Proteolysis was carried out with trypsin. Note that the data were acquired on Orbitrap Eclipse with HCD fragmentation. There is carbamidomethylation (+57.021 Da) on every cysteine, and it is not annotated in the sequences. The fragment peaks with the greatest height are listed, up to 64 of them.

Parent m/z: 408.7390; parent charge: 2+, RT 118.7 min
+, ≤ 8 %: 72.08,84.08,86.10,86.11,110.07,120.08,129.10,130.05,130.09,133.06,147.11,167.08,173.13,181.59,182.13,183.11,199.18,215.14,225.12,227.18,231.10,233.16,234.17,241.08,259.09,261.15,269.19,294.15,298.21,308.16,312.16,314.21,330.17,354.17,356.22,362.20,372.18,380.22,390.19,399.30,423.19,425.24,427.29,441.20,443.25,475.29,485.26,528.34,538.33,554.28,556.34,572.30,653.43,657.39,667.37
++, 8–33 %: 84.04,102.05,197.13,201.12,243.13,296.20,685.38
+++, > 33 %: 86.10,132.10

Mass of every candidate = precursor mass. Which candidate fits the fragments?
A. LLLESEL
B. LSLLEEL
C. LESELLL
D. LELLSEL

Chosen: B (LSLLEEL).

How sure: probable, 95%
Labelled peaks: immonium E-H2O = 84.04, immonium L/I = 86.10, immonium E = 102.05, y1 = 132.10, a2 = 173.13, b2-H2O = 183.11, internal LL-CO = 199.18, b2 = 201.12, internal LL = 227.18, internal EE-CO = 231.10, internal EE-H2O = 241.08, y2-H2O = 243.13, internal EE = 259.09, y2 = 261.15, b3-H2O = 296.20, b3 = 314.21, internal LLE = 356.22, y3-H2O = 372.18, y3 = 390.19, a4 = 399.30, b4 = 427.29, internal SLLE = 443.25, y4-H2O = 485.26, a5 = 528.34, b5-H2O = 538.33, b5 = 556.34, a6 = 657.39, b6-H2O = 667.37, b6 = 685.38